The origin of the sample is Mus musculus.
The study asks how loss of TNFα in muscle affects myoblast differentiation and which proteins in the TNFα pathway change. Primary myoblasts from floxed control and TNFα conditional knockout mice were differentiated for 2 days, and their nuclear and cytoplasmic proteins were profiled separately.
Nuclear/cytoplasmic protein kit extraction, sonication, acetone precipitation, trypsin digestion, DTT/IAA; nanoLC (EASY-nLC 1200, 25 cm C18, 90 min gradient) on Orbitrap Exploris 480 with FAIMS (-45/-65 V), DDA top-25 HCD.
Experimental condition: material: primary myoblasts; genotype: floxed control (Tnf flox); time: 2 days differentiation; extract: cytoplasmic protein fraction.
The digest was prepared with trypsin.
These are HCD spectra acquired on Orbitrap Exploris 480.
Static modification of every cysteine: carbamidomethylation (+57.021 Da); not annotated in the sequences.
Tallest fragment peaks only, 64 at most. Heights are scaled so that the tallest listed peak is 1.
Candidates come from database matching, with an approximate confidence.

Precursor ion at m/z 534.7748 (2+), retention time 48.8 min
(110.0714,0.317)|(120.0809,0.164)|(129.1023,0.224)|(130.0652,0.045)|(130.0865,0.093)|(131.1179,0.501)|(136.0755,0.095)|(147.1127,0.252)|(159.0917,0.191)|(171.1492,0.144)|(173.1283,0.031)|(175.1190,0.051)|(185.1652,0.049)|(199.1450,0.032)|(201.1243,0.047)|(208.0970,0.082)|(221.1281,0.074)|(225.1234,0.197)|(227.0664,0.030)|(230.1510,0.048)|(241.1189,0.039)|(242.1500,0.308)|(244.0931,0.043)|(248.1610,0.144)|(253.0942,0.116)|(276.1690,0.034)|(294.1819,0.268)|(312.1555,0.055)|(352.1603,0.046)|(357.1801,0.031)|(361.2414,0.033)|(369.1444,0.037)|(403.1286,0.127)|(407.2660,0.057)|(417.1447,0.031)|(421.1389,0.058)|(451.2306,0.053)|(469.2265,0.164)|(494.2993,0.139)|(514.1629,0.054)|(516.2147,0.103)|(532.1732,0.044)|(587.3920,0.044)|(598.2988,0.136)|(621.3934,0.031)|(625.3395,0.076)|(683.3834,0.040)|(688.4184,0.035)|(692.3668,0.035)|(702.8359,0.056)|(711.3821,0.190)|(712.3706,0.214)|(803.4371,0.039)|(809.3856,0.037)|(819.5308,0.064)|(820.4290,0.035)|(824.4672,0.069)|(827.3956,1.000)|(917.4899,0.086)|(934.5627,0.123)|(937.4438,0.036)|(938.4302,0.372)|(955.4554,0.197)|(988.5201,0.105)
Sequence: LQDSMSIFK
Match probability: 99%
Calculated mass: 1067.5321 Da
Intensity explained: 53%
Backbone bonds with an ion: 8 of 8
Source protein: TBC1 domain family member 2B (Tbc1d2b, Q3U0J8)
Protein's organism: Mus musculus
Measured neutral mass: 1067.535 Da
Order not shown by the fragments: none
Ions assigned: 120.08 immonium F, 129.10 y1-H2O, 130.09 y1-NH3, 147.11 y1, 173.13 int SI-CO, 201.12 int SI, 225.12 b2-NH3, 242.15 b2, 244.09 int QD, 276.17 y2-H2O, 294.18 y2, 357.18 b3, 407.27 y3, 421.14 int DSMS, 469.23 y8-H2O 2+, 494.30 y4, 625.34 y5, 712.37 y6, 809.39 y7-H2O, 827.40 y7, 937.44 y8-H2O, 938.43 y8-NH3, 955.46 y8